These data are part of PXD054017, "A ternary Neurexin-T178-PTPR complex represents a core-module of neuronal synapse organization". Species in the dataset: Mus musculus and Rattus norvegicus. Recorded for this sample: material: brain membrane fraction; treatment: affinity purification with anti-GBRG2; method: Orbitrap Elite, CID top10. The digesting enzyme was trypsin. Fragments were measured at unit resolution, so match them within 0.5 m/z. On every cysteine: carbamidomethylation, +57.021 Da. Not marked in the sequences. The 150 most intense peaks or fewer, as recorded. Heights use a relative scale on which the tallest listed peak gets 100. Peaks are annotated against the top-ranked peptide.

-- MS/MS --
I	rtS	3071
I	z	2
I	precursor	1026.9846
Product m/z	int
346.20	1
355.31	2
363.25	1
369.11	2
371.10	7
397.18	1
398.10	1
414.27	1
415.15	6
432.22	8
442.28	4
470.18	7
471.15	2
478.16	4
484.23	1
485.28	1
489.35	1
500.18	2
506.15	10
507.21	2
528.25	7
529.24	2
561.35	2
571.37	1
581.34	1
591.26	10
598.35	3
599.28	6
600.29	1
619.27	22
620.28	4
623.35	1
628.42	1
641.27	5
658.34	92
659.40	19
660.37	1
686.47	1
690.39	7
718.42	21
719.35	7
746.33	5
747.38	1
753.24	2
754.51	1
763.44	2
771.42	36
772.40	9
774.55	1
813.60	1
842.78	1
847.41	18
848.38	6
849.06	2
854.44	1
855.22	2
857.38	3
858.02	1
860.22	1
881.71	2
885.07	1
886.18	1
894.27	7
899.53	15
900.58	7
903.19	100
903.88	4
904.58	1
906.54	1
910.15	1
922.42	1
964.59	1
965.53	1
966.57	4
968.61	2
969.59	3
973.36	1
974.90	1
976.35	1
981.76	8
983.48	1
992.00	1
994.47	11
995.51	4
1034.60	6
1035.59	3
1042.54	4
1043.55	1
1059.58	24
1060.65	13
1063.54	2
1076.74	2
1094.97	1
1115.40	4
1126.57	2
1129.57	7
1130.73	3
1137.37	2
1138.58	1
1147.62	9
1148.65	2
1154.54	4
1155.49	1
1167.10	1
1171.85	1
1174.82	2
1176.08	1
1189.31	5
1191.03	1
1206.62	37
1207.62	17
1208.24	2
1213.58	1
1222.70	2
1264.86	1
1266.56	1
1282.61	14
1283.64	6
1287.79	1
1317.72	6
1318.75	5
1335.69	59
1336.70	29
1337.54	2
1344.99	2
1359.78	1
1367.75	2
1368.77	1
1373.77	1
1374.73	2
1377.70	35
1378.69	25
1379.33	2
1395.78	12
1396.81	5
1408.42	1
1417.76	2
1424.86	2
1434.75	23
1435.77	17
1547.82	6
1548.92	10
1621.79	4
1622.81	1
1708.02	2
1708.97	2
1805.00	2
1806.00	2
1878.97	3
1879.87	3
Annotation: {"415.15": "y3-NH3", "432.22": "y3", "478.16": "a4", "506.15": "b4", "507.21": "b4+i", "561.35": "y4", "591.26": "a5", "619.27": "b5", "620.28": "b5+i", "641.27": "y5-NH3", "658.34": "y5", "659.40": "y5+i", "690.39": "a6", "718.42": "b6", "719.35": "b6+i", "771.42": "y6", "772.40": "y6+i", "847.41": "b7", "848.38": "b7+i", "899.53": "y7", "900.58": "y7+i", "903.19": "y14^2", "966.57": "a8", "994.47": "b8", "995.51": "b8+i", "1042.54": "y8-NH3", "1043.55": "y8-NH3+i", "1059.58": "y8", "1060.65": "y8+i", "1154.54": "b9", "1155.49": "b9+i", "1206.62": "y9", "1207.62": "y9+i", "1282.61": "b10", "1283.64": "b10+i", "1317.72": "y10-H2O", "1318.75": "y10-H2O+i", "1335.69": "y10", "1336.70": "y10+i", "1367.75": "a11", "1377.70": "b11-H2O", "1395.78": "b11", "1396.81": "b11+i", "1417.76": "y11-NH3", "1434.75": "y11", "1435.77": "y11+i", "1547.82": "y12", "1621.79": "b13", "1622.81": "b13+i", "1878.97": "b15", "1879.87": "b15+i"}
Peptide call: (pyro)-QHPCLVEFCKLPEQER
Confidence: firm, 99%
Other possibilities: none
Elemental formula: C89H137N25O27S2
Monoisotopic mass: 2051.9557 Da
Mass error: -0.5 ppm
Share of listed intensity explained: 76%
Backbone bonds with an ion: 12 of 15
Stretches of unproven order: Q1-H2, P3-C4, Q14-E15